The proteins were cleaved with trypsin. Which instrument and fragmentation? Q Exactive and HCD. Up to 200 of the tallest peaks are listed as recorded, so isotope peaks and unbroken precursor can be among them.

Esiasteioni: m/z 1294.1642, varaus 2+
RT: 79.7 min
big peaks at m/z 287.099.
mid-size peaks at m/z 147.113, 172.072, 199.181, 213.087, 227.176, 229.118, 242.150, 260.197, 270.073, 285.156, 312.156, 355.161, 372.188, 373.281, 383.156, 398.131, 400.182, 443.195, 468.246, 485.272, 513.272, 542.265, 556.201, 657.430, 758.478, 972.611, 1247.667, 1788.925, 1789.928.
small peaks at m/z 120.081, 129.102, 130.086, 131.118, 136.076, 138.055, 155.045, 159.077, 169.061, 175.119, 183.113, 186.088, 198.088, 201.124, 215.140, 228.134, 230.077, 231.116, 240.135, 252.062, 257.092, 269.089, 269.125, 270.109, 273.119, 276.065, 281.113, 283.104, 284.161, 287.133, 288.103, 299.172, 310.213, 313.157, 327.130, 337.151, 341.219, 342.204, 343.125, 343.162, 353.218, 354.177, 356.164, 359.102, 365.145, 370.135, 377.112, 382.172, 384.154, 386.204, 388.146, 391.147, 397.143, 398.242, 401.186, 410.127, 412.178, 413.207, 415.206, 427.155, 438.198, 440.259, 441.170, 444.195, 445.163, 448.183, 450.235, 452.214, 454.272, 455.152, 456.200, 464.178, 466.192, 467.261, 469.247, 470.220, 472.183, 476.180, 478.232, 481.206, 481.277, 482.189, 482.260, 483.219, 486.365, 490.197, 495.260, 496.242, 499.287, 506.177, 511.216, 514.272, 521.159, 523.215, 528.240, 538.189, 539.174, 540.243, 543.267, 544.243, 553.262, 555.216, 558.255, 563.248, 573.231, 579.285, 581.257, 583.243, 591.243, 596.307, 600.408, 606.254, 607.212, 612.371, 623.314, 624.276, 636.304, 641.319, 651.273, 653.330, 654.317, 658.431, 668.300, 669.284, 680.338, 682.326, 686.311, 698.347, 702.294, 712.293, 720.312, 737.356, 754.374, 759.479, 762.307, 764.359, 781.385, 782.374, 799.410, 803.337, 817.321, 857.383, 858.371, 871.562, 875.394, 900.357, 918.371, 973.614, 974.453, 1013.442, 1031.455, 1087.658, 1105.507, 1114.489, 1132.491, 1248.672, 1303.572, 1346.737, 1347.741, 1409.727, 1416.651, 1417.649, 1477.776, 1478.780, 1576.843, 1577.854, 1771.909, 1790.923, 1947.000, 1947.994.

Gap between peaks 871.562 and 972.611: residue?
The gap comes to 101.049. The residue that fits is threonine (T), residue mass 101.048.

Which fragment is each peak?
147.113 -> y1 +K; 260.197 -> y2 +I; 373.281 -> y3 +L; 486.365 -> y4 +L; 600.408 -> y5 +N; 657.430 -> y6 +G; 758.478 -> y7 +T; 871.562 -> y8 +L; 972.611 -> y9 +T; 1247.667 -> y11 +C(+57.02)D; 1346.737 -> y12 +V; 1477.776 -> y13 +M; 1576.843 -> y14 +V; 1788.925 -> y16 +PD; 1947.000 -> y18 +GT; 172.072 -> b2 +GN; 287.099 -> b3 +D; 400.182 -> b4 +L; 513.272 -> b5 +L; 698.347 -> b7 +QG; 129.102 -> y1-H2O; 130.086 -> y1-NH3; 1771.909 -> y16-NH3; 155.045 -> b2-NH3; 269.089 -> b3-H2O; 270.073 -> b3-NH3; 382.172 -> b4-H2O; 383.156 -> b4-NH3; 495.260 -> b5-H2O; 496.242 -> b5-NH3; 623.314 -> b6-H2O; 680.338 -> b7-H2O; 781.385 -> b8-H2O; 782.374 -> b8-NH3; 372.188 -> a4; 485.272 -> a5; 159.077 -> internal-GT; 186.088 -> internal-QG; 199.181 -> internal-LL-CO; 201.124 -> internal-DL-CO; 213.087 -> internal-PD; 215.140 -> internal-TL; 227.176 -> internal-LL; 228.134 -> internal-NL; 229.118 -> internal-DL; 230.077 -> internal-ND; 231.116 -> internal-VM; 242.150 -> internal-LQ; 269.125 -> internal-QGT-H2O; 273.119 -> internal-TGN; 276.065 -> internal-C(+57.02)D; 285.156 -> internal-GNL; 287.133 -> internal-QGT; 299.172 -> internal-LQG; 312.156 -> internal-PDV; 341.219 -> internal-NLL; 342.204 -> internal-DLL; 343.162 -> internal-NDL; 359.102 -> internal-C(+57.02)DT-H2O; 377.112 -> internal-C(+57.02)DT; 386.204 -> internal-LTGN; 391.147 -> internal-MVC(+57.02); 398.242 -> internal-GNLL; 443.195 -> internal-PDVM; 476.180 -> internal-VC(+57.02)DT; 490.197 -> internal-C(+57.02)DTL; 506.177 -> internal-MVC(+57.02)D; 542.265 -> internal-PDVMV; 702.294 -> internal-PDVMVC(+57.02); 288.103 -> b3+i; 313.157 -> internal-PDV+i; 401.186 -> b4+i; 444.195 -> internal-PDVM+i; 514.272 -> b5+i; 543.267 -> internal-PDVMV+i; 658.431 -> y6+i; 759.479 -> y7+i; 973.614 -> y9+i; 1248.672 -> y11+i; 1347.741 -> y12+i; 1478.780 -> y13+i; 1577.854 -> y14+i; 1789.928 -> y16+i; 1790.923 -> y16+2i; 1947.994 -> y18+i

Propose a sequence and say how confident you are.
- GNDLLQGTPDVMVC(+57.02)DTLTGNLLIK - firm

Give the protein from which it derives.
Glycine reductase complex protein GrdD (grdD, Q73R52), residues 202 to 225.